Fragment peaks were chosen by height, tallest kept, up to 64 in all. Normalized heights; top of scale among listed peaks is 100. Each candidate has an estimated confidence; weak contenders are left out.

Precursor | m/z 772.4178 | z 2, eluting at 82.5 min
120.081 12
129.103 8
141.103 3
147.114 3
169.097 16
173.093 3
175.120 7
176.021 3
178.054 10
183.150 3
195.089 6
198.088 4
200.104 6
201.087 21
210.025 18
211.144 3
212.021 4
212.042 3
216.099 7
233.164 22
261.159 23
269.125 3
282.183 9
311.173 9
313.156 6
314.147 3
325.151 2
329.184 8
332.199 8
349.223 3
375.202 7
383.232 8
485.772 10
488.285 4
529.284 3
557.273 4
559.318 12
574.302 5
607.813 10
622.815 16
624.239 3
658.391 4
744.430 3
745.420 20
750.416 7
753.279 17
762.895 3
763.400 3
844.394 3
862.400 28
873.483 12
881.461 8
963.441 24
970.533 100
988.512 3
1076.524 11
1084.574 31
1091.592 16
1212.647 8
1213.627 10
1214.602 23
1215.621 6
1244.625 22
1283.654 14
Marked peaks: 175.120 y1 +R, 375.202 y3 +AE, 488.285 y4 +L, 559.318 y5 +A, 658.391 y6 +V, 745.420 y7 +S, 873.483 y8 +Q, 970.533 y9 +P, 485.772 y9^2, 1084.574 y10 +N, 1212.647 y11 +Q, 1283.654 y12 +A, 261.159 b2 +FL, 332.199 b3 +A, 574.302 b5 +QN, 557.273 b5-NH3, 233.164 a2, 763.400 parent-H2O^2, 173.093 int. AE-CO, 198.088 int. QS-H2O, 200.104 int. AQ, 201.087 int. AE, 216.099 int. QS, 314.147 int. AQN, 120.081 F immonium
Putative peptide: FLAQNPQSVALAER (99%)
Calculated mass: 1542.8154 Da
Mass error: +3.6 ppm
Bond coverage: 11 of 13
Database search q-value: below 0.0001
Neutral mass: 1542.821 Da
Stretches of unproven order: F1-L2, A12-E13

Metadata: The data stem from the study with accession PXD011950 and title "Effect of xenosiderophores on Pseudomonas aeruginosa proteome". Source species: Pseudomonas aeruginosa PAO1. Sample conditions: strain: PAO1; material: cell lysate; medium: iron-starvation medium. Digestion: trypsin. Acquisition instrument: Q Exactive.